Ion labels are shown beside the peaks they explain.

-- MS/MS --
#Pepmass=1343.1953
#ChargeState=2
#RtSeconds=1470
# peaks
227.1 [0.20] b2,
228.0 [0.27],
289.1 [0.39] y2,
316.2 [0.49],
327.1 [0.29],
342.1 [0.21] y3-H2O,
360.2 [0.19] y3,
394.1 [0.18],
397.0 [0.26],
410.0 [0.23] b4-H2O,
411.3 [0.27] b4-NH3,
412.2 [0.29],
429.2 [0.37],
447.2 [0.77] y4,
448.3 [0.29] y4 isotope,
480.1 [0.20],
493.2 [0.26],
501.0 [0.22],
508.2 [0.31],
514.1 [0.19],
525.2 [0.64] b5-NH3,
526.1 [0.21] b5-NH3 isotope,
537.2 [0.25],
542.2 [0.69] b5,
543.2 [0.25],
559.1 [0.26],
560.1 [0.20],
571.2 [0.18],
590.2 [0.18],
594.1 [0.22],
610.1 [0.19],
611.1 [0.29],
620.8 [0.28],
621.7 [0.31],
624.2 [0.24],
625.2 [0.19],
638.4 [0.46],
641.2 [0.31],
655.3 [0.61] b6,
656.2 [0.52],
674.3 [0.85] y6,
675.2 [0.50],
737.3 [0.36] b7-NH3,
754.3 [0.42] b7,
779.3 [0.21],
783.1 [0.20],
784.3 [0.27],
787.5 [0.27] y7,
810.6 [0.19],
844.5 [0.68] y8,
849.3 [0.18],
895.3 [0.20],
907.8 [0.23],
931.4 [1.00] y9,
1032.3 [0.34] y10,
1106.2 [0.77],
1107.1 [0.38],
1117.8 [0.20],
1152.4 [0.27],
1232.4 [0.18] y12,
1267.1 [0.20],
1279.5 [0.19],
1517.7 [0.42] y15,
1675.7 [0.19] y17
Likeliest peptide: LLSNNIVQQGTPTSAETSGINISANR
Chance of being right: 0.99
Could also be: none in contention
Calculated monoisotopic mass: 2684.3729 Da
Precursor error: +1.2 ppm
Share of listed intensity explained: 45%
From protein: Host cell factor (Hcf, Q9V4C8)
Precursor neutral mass: 2684.376 Da

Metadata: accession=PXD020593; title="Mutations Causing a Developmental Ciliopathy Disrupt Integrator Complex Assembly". Species listed for the study: Drosophila melanogaster and Homo sapiens. Cleavage enzyme: trypsin. Instrument of acquisition: Orbitrap Fusion. Fragment m/z values are accurate only to about 0.5.